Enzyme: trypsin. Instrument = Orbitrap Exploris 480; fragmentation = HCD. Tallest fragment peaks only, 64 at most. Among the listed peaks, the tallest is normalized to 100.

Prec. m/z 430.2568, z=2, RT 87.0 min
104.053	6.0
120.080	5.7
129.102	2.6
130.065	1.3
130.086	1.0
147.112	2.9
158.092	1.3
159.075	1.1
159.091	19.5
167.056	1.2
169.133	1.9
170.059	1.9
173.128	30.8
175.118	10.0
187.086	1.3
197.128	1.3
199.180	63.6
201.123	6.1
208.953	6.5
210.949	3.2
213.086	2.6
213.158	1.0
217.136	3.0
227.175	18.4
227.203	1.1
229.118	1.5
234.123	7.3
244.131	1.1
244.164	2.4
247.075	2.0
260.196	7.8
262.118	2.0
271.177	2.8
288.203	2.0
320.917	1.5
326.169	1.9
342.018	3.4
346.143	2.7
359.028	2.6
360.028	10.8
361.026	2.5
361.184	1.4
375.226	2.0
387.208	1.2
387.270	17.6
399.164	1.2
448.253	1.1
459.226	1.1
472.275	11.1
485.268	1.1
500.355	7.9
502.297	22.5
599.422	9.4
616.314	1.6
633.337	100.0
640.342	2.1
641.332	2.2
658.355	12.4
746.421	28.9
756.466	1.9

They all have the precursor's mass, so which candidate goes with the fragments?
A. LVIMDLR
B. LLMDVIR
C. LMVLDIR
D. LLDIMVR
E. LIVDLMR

LLMDVIR (B).

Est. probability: 99%
Fragment annotation: y(5) 633.337, a(2) 199.180, y(6) 746.421, y(4) 502.297, b(2) 227.175, y(3) 387.270, y(1) 175.118, imm. M 104.053, y(2)-NH3 271.177, MDV internal 346.143, y(2) 288.203, MD internal 247.075, y(5)-NH3 616.314, y(1)-NH3 158.092, LMDV internal 459.226, y(4)-NH3 485.268, VI internal 213.158